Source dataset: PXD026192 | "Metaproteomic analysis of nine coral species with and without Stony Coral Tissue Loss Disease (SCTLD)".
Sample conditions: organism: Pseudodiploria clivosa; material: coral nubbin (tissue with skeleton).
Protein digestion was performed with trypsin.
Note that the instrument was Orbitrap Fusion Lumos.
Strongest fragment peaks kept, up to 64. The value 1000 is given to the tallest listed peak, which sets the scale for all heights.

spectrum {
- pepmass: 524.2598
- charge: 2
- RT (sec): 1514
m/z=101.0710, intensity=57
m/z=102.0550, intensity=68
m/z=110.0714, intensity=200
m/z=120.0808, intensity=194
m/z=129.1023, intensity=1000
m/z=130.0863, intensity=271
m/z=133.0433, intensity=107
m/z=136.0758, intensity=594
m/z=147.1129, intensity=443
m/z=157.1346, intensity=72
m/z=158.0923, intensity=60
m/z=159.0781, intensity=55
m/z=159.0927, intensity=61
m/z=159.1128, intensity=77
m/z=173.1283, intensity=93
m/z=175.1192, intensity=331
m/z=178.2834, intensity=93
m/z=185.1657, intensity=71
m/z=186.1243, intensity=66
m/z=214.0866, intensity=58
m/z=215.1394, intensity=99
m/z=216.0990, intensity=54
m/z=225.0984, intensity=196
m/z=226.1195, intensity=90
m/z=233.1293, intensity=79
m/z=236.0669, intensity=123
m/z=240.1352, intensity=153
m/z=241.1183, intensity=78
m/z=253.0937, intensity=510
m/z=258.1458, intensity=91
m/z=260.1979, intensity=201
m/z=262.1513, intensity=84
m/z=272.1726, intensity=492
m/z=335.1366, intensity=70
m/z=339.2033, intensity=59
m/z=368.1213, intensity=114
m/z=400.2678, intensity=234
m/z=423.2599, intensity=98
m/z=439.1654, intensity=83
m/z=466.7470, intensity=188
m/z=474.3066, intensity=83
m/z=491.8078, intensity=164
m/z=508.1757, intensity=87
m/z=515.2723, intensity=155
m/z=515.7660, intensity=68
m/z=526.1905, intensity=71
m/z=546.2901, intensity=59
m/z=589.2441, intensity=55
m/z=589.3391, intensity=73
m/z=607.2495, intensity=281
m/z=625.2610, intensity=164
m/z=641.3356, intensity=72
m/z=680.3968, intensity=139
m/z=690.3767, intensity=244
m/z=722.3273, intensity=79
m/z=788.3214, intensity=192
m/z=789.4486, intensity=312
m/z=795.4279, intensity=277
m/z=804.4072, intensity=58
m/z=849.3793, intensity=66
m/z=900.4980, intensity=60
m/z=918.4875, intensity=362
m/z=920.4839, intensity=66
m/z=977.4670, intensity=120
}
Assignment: DHDASVYLK
Reliability: 99%
Formula: C46H70N12O16 | Explained intensity: 51% | Bonds covered: 7 of 8 | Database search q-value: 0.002 | Neutral mass: 1046.505 Da
Peak annotations:
- 129.1023: y1-H2O
- 136.0758: immonium Y
- 253.0937: b2
- 147.1129: y1
- 607.2495: b6-H2O
- 795.4279: y7
- 130.0863: y1-NH3
- 260.1979: y2
- 110.0714: immonium H
- 225.0984: a2
- 788.3214: b7
- 466.7470: y8++
- 625.2610: b6
- 240.1352: int(ASV-H2O)
- 680.3968: y6
- 368.1213: b3
- 423.2599: y3
- 258.1458: int(ASV)
- 508.1757: b5-H2O
- 526.1905: b5